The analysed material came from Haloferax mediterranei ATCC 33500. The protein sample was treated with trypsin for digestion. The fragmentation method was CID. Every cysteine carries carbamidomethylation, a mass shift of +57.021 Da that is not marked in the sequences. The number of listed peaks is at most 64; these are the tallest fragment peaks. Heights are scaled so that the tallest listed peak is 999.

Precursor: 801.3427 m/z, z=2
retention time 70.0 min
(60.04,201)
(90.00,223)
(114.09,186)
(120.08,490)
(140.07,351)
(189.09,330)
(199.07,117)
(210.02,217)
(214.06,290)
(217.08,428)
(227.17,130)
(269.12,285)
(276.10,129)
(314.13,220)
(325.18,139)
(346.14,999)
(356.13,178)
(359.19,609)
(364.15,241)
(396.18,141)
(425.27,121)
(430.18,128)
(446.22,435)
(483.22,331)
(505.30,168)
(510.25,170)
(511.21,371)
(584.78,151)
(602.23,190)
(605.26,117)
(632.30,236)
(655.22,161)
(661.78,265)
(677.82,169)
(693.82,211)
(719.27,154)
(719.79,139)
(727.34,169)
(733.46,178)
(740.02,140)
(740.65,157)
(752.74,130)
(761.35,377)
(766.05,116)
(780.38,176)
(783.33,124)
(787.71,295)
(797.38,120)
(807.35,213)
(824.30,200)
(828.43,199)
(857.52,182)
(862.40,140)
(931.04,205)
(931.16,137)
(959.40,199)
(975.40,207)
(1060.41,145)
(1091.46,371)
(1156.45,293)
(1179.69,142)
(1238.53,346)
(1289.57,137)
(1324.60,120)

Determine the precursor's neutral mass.
The value is 1600.671 Da, the product of (m/z − 1.00728) and 2.

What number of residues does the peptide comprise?
Its length is 13 residues.

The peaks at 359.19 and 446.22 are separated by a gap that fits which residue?
The match is serine (S): gap 87.03, residue mass 87.03.

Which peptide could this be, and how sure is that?
DTFFNDTEWSPDK
P(correct): 99%
Also possible: n/a

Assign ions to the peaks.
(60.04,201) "imm. S"
(90.00,223) "?"
(114.09,186) "?"
(120.08,490) "imm. F"
(140.07,351) "?"
(189.09,330) "a(2)+"
(199.07,117) "b(2)-H2O+"
(210.02,217) "?"
(214.06,290) "?"
(217.08,428) "b(2)+"
(227.17,130) "?"
(269.12,285) "?"
(276.10,129) "?"
(314.13,220) "?"
(325.18,139) "?"
(346.14,999) "b(3)-H2O+"
(356.13,178) "?"
(359.19,609) "y(3)+"
(364.15,241) "b(3)+"
(396.18,141) "?"
(425.27,121) "?"
(430.18,128) "?"
(446.22,435) "y(4)+"
(483.22,331) "a(4)+"
(505.30,168) "?"
(510.25,170) "?"
(511.21,371) "b(4)+"
(584.78,151) "?"
(602.23,190) "?"
(605.26,117) "?"
(632.30,236) "y(5)+"
(655.22,161) "?"
(661.78,265) "?"
(677.82,169) "?"
(693.82,211) "?"
(719.27,154) "?"
(719.79,139) "?"
(727.34,169) "?"
(733.46,178) "?"
(740.02,140) "?"
(740.65,157) "?"
(752.74,130) "?"
(761.35,377) "y(6)+"
(766.05,116) "?"
(780.38,176) "?"
(783.33,124) "?"
(787.71,295) "?"
(797.38,120) "?"
(807.35,213) "?"
(824.30,200) "b(7)-NH3+"
(828.43,199) "?"
(857.52,182) "?"
(862.40,140) "y(7)+"
(931.04,205) "?"
(931.16,137) "?"
(959.40,199) "y(8)-H2O+"
(975.40,207) "?"
(1060.41,145) "?"
(1091.46,371) "y(9)+"
(1156.45,293) "b(9)+"
(1179.69,142) "?"
(1238.53,346) "y(10)+"
(1289.57,137) "?"
(1324.60,120) "?"

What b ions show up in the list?
b2, b3, b4 and b9.